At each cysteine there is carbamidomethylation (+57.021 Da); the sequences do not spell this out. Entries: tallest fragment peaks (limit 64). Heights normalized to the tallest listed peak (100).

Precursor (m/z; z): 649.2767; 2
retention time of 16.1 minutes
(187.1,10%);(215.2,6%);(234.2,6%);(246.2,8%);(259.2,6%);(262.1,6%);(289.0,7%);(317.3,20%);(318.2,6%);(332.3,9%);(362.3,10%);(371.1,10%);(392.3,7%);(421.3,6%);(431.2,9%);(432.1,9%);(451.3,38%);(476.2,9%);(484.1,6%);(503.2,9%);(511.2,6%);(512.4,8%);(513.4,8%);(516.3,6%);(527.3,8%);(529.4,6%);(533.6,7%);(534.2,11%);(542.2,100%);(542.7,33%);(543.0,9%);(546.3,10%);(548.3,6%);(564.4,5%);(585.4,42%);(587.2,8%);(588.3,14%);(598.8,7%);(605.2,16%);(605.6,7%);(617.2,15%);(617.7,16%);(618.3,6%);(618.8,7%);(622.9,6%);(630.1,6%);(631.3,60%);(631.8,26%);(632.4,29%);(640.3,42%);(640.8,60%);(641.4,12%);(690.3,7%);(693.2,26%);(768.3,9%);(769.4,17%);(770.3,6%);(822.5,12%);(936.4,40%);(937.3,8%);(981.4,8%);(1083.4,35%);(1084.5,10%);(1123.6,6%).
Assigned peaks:
- y2 +AR, 246.2
- y3 +A, 317.3
- y5 +ND, 546.3
- y6 +M[Oxidation], 693.2
- y7 +E, 822.5
- y8 +N, 936.4
- y9 +M[Oxidation], 1083.4
- y9²⁺, 542.2
- y10²⁺ +I, 598.8
- b2 +TI, 215.2
- b3 +M[Oxidation], 362.3
- b4 +N, 476.2
- b5 +E, 605.2
- b8 +M[Oxidation]ND, 981.4
- b10 +AA, 1123.6
- y5-NH3, 529.4
- b5-H2O, 587.2
- b5-NH3, 588.3
- a2, 187.1
- parent-H2O²⁺, 640.3
- y8 M+1, 937.3
- y9 M+1, 1084.5
Sequence: TIM[Oxidation]NEM[Oxidation]NDAAR
Assignment confidence: 0.99
Modified residues: oxidation on M3 and oxidation on M6
Monoisotopic mass: 1296.5438 Da
Source protein: Uncharacterized protein (AB1Y20_003966, A0AB34J8I8)
Residues: 27-37
Measured neutral mass: 1296.539 Da

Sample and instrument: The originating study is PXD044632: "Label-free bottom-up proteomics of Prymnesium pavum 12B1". This one is from Prymnesium parvum. Sample details: strain: 12B1; material: lyophilized cell pellet; extract: tryptic peptides (urea/SDS lysate). Enzyme used for proteolysis: trypsin. Spectra were recorded on Orbitrap Fusion using CID fragmentation. Fragment tolerance: 0.5 m/z.